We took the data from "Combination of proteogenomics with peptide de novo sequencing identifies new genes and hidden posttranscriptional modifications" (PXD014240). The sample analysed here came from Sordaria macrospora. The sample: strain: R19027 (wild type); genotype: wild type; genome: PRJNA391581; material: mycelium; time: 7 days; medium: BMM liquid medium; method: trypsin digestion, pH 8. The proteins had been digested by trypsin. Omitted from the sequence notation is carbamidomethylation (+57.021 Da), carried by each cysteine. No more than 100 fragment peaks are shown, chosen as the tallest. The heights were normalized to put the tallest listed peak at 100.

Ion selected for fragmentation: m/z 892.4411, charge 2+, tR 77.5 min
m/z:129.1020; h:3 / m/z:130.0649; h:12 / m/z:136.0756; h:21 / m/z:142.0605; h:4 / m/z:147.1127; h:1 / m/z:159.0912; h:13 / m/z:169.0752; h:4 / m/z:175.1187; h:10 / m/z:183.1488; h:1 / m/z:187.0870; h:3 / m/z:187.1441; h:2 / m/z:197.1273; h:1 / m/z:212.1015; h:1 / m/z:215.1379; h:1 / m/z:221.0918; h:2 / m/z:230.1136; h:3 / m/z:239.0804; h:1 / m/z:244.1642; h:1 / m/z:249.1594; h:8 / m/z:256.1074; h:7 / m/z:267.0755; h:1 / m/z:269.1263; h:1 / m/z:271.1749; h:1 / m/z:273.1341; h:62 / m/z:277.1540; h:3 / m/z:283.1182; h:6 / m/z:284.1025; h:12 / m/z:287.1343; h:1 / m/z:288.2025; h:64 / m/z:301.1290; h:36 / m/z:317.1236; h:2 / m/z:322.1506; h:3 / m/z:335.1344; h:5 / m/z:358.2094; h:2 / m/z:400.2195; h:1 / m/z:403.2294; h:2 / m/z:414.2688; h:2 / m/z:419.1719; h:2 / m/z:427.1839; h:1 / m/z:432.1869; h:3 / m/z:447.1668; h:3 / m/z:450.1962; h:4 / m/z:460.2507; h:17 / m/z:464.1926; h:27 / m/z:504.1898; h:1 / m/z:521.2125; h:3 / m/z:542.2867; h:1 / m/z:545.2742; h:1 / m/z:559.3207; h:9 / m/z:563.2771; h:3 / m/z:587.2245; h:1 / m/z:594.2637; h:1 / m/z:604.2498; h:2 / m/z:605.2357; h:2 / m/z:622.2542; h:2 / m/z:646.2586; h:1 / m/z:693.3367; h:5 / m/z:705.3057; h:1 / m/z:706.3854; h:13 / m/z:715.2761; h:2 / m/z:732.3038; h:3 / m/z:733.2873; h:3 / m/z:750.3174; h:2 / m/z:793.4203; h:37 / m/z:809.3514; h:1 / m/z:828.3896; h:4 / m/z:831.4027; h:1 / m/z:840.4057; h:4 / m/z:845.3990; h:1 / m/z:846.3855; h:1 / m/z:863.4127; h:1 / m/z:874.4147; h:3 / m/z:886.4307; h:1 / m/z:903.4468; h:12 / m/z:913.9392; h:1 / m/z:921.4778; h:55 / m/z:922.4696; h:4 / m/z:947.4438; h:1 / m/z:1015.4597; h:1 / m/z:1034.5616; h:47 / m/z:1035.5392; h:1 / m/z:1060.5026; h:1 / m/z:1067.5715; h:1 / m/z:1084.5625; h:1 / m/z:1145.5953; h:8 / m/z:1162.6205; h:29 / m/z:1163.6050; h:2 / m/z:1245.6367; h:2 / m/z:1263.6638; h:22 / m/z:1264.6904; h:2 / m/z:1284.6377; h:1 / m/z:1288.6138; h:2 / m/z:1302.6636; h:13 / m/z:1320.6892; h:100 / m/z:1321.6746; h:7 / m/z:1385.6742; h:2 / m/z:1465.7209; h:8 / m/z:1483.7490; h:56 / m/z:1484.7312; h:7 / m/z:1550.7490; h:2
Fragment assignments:
175.1187	y1
288.2025	y2
403.2294	y3
460.2507	y4
559.3207	y5
706.3854	y6
793.4203	y7
921.4778	y8
1034.5616	y9
1162.6205	y10
1263.6638	y11
1320.6892	y12
1483.7490	y13
301.1290	b2
464.1926	b3
521.2125	b4
750.3174	b6
271.1749	y2-NH3
542.2867	y5-NH3
1145.5953	y10-NH3
283.1182	b2-H2O
284.1025	b2-NH3
447.1668	b3-NH3
504.1898	b4-NH3
604.2498	b5-H2O
605.2357	b5-NH3
732.3038	b6-H2O
733.2873	b6-NH3
845.3990	b7-H2O
273.1341	a2
212.1015	int. TQ-H2O
221.0918	int. YG
230.1136	int. TQ
269.1263	int. GTQ-H2O
287.1343	int. GTQ
400.2195	int. GTQI
450.1962	int. YGTQ
136.0756	imm Y
159.0912	imm W
Interpretation: NWYGTQIQSFVGDLR
Probability correct: 99%
Chemical formula: C81H118N22O24; Matched intensity: 79%; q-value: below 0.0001; Protein's organism: Sordaria macrospora; Observed mass: 1782.868 Da; Residues the ladder does not order: N1-W2